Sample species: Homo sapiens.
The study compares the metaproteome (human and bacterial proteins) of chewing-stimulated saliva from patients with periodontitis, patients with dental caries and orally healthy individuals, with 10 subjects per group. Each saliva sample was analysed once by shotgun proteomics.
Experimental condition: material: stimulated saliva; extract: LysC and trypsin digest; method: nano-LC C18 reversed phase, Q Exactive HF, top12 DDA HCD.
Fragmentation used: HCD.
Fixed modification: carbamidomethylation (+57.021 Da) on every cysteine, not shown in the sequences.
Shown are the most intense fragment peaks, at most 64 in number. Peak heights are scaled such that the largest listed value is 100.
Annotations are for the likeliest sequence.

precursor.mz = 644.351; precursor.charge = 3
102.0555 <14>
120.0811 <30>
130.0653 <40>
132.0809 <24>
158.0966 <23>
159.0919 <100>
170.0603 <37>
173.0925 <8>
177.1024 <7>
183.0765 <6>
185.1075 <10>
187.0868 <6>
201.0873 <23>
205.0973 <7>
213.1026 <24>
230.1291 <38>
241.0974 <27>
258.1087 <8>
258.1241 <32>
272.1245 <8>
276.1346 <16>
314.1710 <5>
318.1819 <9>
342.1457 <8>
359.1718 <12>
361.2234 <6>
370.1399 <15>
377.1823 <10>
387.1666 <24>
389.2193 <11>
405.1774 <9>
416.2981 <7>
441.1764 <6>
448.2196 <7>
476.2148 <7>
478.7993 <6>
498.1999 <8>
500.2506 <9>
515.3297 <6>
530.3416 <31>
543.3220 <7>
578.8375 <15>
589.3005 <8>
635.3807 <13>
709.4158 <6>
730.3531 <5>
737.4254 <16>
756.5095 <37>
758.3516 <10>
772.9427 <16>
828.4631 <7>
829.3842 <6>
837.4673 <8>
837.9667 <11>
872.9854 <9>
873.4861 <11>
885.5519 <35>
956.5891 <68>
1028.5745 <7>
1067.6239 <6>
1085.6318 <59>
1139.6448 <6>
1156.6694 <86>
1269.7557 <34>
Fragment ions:
159.0919,imm(W)
1156.6694,y10
956.5891,y8
1085.6318,y9
230.1291,a2
756.5095,y6
885.5519,y7
1269.7557,y11
258.1241,b2
530.3416,y4
120.0811,imm(F)
387.1666,b3
201.0873,AE internal
276.1346,AGF internal
737.4254,y13²⁺
772.9427,y14²⁺
578.8375,y10²⁺
102.0555,imm(E)
635.3807,y11²⁺
359.1718,a3
873.4861,y16²⁺ 13C
389.2193,AGFL internal
837.9667,y15²⁺ 13C
318.1819,GFL internal
872.9854,y16²⁺
405.1774,EAGF internal
837.4673,y15²⁺
173.0925,AE-CO internal
272.1245,AEA internal
258.1087,EAG internal
828.4631,y15-H2O²⁺
205.0973,GF internal
416.2981,y3
177.1024,GF-CO internal
543.3220,y9²⁺
478.7993,y8²⁺
1067.6239,y9-H2O
1139.6448,y10-NH3
183.0765,AE-H2O internal
314.1710,LAE internal
Possible peptides:
1. WAEAGFLAEAELLNLRK | 0.99
Modifications: none
Elemental formula: C89H139N23O25
Intensity explained: 73%
Cleavages seen: 12 of 16
Species: Homo sapiens
Precursor neutral mass: 1930.031 Da